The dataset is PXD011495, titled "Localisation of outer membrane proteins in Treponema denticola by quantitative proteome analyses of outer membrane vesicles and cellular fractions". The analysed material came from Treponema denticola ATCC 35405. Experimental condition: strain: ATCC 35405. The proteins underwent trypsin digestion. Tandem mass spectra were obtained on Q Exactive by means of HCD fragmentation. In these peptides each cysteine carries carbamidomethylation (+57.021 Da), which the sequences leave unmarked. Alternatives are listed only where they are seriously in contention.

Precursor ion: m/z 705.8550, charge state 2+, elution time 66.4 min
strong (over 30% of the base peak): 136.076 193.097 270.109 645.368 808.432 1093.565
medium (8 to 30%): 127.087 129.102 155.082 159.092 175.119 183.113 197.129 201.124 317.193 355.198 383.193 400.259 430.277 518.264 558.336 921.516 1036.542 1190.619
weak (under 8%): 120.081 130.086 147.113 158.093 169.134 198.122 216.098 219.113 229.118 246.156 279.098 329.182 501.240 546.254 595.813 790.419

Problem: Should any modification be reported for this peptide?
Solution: Modifications to report: none.

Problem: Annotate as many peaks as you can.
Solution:
internal PG-CO	127.087
imm. Y	136.076
internal PG	155.082
y(1)-NH3	158.093
y(1)	175.119
a(2)	193.097
internal DL-CO	201.124
internal SQ	216.098
internal DL	229.118
y(2)	246.156
internal PGD	270.109
y(3)	317.193
internal SQL	329.182
internal PGDL	383.193
y(4)	430.277
internal PGDLY	546.254
y(5)	558.336
y(11)++	595.813
y(6)	645.368
y(7)-H2O	790.419
y(7)	808.432
y(8)	921.516
y(9)	1036.542
y(10)	1093.565
y(11)	1190.619

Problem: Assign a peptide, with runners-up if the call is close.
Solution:
  GYPGDLYSQLAAR (prob. 99%)

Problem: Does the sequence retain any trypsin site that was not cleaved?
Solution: Zero missed sites.

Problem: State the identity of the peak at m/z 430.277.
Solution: m/z 430.277 corresponds to y(4), i.e. the last 4 residues (LAAR), charge 1+.

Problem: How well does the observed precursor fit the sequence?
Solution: The m/z should be 705.8542 in theory, so the error is +1.1 ppm.

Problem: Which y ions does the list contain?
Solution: y1, y2, y3, y4, y5, y6, y7, y8, y9, y10 and y11.